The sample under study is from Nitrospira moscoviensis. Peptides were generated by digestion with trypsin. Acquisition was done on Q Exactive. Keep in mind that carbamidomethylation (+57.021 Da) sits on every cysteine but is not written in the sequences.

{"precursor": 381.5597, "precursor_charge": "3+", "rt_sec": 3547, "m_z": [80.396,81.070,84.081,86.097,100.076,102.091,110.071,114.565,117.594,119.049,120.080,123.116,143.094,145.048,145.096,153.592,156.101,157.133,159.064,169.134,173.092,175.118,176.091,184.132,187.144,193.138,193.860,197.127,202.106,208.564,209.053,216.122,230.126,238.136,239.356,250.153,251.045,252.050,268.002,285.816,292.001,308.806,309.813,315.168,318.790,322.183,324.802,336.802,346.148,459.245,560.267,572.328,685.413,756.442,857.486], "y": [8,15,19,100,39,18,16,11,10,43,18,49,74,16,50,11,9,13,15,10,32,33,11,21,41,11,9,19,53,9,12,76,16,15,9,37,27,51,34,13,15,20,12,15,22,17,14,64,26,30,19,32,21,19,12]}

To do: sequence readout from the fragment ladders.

The 3+ precursor at m/z 381.5597 corresponds to a neutral mass of 1141.657 Da.

The y ions, taken from the C-terminus, build up from water plus a proton (19.018):
y1 175.118: +156.100 = R
y2 322.183: +147.065 = F
y3 459.245: +137.062 = H
y4 572.328: +113.083 = L/I
y5 685.413: +113.085 = L/I
y6 756.442: +71.029 = A
y7 857.486: +101.044 = T
Subtract the last y ion from the whole peptide (MH+): 285.18 = a gap (residues unknown)

So far the sequence reads [285.18 Da]TALLHFR, with masses in place of the unread parts. Any L could be I.

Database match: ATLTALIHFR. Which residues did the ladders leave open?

285.18: ATL, 285.169 by calculation
Peptide mass: 1141.661 Da (calculated).

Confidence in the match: very high
Fragment annotation: 86.097 = imm(L/I) | 145.096 = a2 | 175.118 = y1 | 173.092 = b2 | 572.328 = y4 | 459.245 = y3 | 685.413 = y5 | 756.442 = y6 | 120.080 = imm(F) | 322.183 = y2 | 230.126 = y3(2+) | 110.071 = imm(H) | 857.486 = y7